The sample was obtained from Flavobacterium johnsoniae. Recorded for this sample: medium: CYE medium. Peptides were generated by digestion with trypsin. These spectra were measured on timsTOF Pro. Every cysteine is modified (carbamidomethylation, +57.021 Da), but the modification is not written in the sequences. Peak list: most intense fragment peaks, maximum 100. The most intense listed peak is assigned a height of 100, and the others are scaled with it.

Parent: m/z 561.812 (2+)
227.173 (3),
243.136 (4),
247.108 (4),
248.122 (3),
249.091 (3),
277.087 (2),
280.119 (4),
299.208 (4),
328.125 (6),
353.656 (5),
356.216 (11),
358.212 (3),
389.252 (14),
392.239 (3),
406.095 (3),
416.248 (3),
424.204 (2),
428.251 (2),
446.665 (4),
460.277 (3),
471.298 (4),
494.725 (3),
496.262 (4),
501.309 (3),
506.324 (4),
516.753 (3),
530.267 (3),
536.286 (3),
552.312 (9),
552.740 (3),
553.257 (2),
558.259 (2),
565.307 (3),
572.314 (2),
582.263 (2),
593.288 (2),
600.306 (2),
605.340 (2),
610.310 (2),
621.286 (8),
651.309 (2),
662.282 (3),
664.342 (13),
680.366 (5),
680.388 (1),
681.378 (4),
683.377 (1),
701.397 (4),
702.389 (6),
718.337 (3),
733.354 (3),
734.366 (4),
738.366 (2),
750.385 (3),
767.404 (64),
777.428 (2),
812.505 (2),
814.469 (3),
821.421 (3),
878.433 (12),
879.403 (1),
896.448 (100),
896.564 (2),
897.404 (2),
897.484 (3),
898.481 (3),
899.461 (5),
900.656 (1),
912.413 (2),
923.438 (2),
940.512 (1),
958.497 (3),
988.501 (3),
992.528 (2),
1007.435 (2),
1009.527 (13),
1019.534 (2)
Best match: LIESQYITR (prob. 99%)
Calculated mass: 1121.6081 Da
Measured neutral mass: 1121.609 Da
Stretches of unproven order: I7-R9
Fragment ions:
227.173,b_2
356.216,b_3
389.252,y_3
496.262,y_8-H2O++
552.312,y_4
680.366,y_5
734.366,b_6
750.385,y_6-NH3
767.404,y_6
878.433,y_7-H2O
896.448,y_7
1009.527,y_8